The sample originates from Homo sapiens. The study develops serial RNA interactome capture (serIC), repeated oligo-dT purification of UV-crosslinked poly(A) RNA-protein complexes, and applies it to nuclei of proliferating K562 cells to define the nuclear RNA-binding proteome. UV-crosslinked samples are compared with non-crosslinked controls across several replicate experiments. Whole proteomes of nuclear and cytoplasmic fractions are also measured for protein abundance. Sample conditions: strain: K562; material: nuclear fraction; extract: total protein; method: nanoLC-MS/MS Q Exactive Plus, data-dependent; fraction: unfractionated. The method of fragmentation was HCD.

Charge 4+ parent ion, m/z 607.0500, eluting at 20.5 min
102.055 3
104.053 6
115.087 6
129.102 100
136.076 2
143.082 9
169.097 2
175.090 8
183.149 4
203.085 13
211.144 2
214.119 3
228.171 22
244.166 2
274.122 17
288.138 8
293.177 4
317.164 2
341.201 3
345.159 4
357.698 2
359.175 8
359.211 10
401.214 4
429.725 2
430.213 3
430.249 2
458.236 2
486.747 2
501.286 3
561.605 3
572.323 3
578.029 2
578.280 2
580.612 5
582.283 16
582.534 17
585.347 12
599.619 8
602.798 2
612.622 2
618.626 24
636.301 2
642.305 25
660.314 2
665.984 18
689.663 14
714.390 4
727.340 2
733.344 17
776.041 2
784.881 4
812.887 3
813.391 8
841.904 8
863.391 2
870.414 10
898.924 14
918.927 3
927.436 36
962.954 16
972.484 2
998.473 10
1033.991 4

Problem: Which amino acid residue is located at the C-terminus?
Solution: K (lysine).

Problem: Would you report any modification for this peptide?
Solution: None to report.

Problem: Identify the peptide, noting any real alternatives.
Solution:
1. VKMAAAGGGGGGGRYYGGGSEGGRAPK (99%)

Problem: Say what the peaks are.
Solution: {"imm. E": 102.055, "imm. M": 104.053, "int. AA-28": 115.087, "y1-18": 129.102, "imm. Y": 136.076, "int. AA": 143.082, "int. AP": 169.097, "int. MA-28": 175.090, "int. MA": 203.085, "b2-17": 211.144, "int. AAA": 214.119, "b2": 228.171, "y2": 244.166, "int. MAA": 274.122, "y6^2": 293.177, "b3-18": 341.201, "int. MAAA": 345.159, "y7^2": 357.698, "b3": 359.211, "y8^2": 401.214, "y9^2": 429.725, "b4": 430.249, "y10^2": 458.236, "y11^2": 486.747, "b5": 501.286, "y18^3": 561.605, "b6": 572.323, "y19^3": 580.612, "y26^4": 582.283, "y26^4 13C": 582.534, "y6": 585.347, "y20^3": 599.619, "parent-17^4": 602.798, "y21^3": 618.626, "y22^3": 642.305, "y23^3": 665.984, "y24^3": 689.663, "y7": 714.390, "y25^3": 733.344, "y26^3": 776.041, "y16^2": 784.881, "b19^2": 812.887, "y17^2": 813.391, "y18^2": 841.904, "y19^2": 870.414, "y20^2": 898.924, "y21-17^2": 918.927, "y21^2": 927.436, "y22^2": 962.954, "y11": 972.484, "y23^2": 998.473, "y24^2": 1033.991}